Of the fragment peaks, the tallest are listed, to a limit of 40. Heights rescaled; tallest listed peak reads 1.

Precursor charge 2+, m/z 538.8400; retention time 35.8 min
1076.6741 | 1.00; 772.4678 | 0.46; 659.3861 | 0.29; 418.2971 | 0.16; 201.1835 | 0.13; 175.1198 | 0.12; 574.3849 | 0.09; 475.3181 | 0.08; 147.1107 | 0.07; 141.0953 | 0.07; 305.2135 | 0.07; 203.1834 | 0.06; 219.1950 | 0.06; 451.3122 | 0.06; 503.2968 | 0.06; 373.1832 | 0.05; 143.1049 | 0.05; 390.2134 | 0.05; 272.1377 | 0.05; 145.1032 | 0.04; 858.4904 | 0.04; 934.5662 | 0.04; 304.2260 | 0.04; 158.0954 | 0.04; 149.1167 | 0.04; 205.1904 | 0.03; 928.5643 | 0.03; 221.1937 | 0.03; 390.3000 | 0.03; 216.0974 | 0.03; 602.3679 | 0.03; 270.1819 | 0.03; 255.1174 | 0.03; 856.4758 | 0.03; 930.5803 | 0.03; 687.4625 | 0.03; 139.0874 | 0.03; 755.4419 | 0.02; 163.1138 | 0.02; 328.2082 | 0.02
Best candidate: [iTRAQ8plex]-IGVITNR (99%)
Mods: an iTRAQ 8-plex tag on the N-terminus
Calculated monoisotopic mass: 1075.6656 Da
Error: -0.2 ppm
Backbone bonds with an ion: 5 of 6
From protein: Small ribosomal subunit protein eS4, X isoform (RPS4X, P62701)
Residues: 192-198
Species: Homo sapiens
Precursor neutral mass: 1075.665 Da
Fragment matches:
158.0954  y1-17
175.1198  y1
270.1819  GVI internal
272.1377  y2-17
305.2135  tag ion
373.1832  y3-17
390.2134  y3
390.3000  a1
418.2971  b1
475.3181  b2
503.2968  y4
574.3849  b3
602.3679  y5
659.3861  y6
687.4625  b4
1076.6741  p

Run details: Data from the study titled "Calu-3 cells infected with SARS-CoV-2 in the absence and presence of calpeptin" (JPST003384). The sample was obtained from Homo sapiens. Sample conditions: strain: Calu-3; material: cells. Proteins were digested with trypsin. Instrument: TripleTOF 5600.